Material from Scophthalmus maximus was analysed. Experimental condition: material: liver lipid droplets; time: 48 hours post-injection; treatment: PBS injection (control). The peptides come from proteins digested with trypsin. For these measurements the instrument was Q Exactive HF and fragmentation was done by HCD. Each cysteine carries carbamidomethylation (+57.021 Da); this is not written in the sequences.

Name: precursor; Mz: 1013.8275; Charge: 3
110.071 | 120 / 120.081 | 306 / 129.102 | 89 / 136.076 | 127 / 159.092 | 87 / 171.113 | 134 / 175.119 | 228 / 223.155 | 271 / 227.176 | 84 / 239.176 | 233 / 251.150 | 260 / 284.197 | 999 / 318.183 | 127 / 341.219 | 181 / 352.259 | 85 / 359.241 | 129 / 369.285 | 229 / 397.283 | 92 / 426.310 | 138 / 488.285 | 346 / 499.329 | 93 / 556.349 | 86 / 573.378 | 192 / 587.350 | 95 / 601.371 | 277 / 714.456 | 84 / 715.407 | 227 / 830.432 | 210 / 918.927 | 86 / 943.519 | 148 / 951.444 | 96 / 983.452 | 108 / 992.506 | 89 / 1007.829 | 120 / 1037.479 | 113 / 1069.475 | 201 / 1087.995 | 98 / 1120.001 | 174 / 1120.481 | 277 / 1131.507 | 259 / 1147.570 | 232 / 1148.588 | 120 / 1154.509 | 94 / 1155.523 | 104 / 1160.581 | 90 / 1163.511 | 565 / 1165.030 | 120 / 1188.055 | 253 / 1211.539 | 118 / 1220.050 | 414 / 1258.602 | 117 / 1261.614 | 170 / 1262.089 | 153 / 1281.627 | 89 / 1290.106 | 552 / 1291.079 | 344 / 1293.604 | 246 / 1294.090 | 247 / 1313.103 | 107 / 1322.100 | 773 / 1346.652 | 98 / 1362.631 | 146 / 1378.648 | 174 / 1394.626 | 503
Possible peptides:
1. LGLLGFLSTGDEHM[+15.9949]SGNFGM[+15.9949]LDQVEALR [secure]
Modified residues: oxidation on M14 and oxidation on M20
Elemental formula: C131H207N35O44S2
Calculated monoisotopic mass: 3038.4478 Da
Cleavages seen: 18 of 27
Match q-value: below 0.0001
Order not fixed by the main ion series: L1-G2, G10-D11, H13-F18, G19-M20, A26-L27
Assigned peaks: 110.07: imm(H) | 120.08: imm(F) | 171.11: b2 | 175.12: y1 | 227.18: internal-LL | 284.20: b3 | 318.18: internal-LGF | 341.22: internal-GLLG | 359.24: y3 | 369.29: a4 | 397.28: b4 | 488.29: y4 | 573.38: a6 | 587.35: y5 | 601.37: b6 | 714.46: b7 | 715.41: y6 | 830.43: y7 | 918.93: y16++ | 943.52: y8 | 951.44: y17-CH4SO++ | 983.45: y17++ | 1007.83: p-H2O+++ | 1037.48: y19-CH4SO++ | 1069.48: y19++ | 1088.00: y20-CH4SO++ | 1120.00: y20++ | 1131.51: y21-CH4SO++ | 1147.57: y10 | 1154.51: b22-NH3++ | 1163.51: y21++ | 1188.06: y22-CH4SO++ | 1211.54: y22-NH3++ | 1220.05: y22++ | 1290.11: y24-CH4SO++ | 1293.60: y23++ | 1313.10: y24-H2O++ | 1322.10: y24++ | 1378.65: y25++